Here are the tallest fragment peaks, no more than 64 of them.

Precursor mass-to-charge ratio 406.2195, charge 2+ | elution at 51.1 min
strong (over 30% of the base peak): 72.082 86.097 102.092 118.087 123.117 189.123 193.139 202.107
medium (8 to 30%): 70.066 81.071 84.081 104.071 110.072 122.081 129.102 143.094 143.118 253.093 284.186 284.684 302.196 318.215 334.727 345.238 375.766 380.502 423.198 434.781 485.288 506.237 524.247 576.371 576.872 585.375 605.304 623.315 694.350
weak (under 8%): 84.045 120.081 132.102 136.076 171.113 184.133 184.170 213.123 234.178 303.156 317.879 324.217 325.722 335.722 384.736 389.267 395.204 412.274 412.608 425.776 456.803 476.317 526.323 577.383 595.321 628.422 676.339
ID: HDGITVAV, probability 95%
Molecular formula: C35H58N10O12
Precursor error: +1.1 ppm
Bonds covered: 5 of 7
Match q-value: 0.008
Order not shown by the fragments: H1-D2, G3-I4
Identified fragments:
mz,ion
118.09,y(1)
189.12,y(2)
253.09,b(2)
423.20,b(4)
524.25,b(5)
623.32,b(6)
694.35,b(7)
171.11,y(2)-H2O
506.24,b(5)-H2O
605.30,b(6)-H2O
303.16,b(6)-H2O++
676.34,b(7)-H2O
395.20,a(4)
595.32,a(6)
72.08,imm(V)
86.10,imm(L/I)
110.07,imm(H)

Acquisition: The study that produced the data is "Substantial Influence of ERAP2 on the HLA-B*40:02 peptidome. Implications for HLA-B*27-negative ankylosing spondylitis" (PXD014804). Biological source: Homo sapiens. Conditions of this sample: strain: HMy2.C1R transfected with HLA-B*40:02; material: B lymphoblastoid cells; extract: HLA class I-bound peptides (W6/32 immunoaffinity, acid elution). Enzyme: none (no digestion step). Recorded with HCD fragmentation (instrument: Q Exactive).